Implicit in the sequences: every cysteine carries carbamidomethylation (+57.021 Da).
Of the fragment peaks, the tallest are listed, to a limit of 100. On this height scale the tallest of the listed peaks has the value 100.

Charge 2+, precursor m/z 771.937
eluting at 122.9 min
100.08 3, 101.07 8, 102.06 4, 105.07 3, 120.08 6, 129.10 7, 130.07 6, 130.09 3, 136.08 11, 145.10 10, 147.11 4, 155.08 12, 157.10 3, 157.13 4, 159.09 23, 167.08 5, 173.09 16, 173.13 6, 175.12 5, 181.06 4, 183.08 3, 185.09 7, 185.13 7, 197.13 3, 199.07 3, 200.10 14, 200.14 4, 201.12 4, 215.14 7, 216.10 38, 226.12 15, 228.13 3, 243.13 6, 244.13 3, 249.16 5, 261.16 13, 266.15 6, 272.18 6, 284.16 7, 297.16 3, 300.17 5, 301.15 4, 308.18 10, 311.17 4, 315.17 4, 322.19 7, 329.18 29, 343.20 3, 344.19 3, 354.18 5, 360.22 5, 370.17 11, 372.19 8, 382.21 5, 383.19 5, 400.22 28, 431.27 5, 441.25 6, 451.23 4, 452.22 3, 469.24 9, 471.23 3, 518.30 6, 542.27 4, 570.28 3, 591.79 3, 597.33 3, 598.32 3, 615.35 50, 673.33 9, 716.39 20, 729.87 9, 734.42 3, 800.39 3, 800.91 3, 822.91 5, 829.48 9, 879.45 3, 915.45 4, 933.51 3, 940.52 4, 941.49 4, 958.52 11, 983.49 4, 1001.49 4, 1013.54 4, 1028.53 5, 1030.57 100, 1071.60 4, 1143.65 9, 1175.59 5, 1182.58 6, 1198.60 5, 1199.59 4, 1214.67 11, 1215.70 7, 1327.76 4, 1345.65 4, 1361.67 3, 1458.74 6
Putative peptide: SQIAIPAQGLIEFR [0.99]
Molecular formula: C70H115N19O20
Share of listed intensity explained: 34%
Bond coverage: 9 of 13
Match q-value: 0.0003
Measured neutral mass: 1541.859 Da
Fragment ions:
m/z 175.12: y1
m/z 322.19: y2
m/z 451.23: y3
m/z 734.42: y6
m/z 933.51: y8
m/z 1030.57: y9
m/z 1143.65: y10
m/z 1327.76: y12
m/z 216.10: b2
m/z 329.18: b3
m/z 400.22: b4
m/z 1013.54: y9-NH3
m/z 199.07: b2-NH3
m/z 311.17: b3-H2O
m/z 382.21: b4-H2O
m/z 383.19: b4-NH3
m/z 297.16: internal PAQ
m/z 354.18: internal PAQG
m/z 101.07: immonium Q
m/z 102.06: immonium E
m/z 120.08: immonium F

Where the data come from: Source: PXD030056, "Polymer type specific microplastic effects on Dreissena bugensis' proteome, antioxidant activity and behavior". The biological source of the sample is Dreissena rostriformis bugensis. Recorded for this sample: material: digestive gland. The protease here was trypsin. Which instrument? Q Exactive HF-X.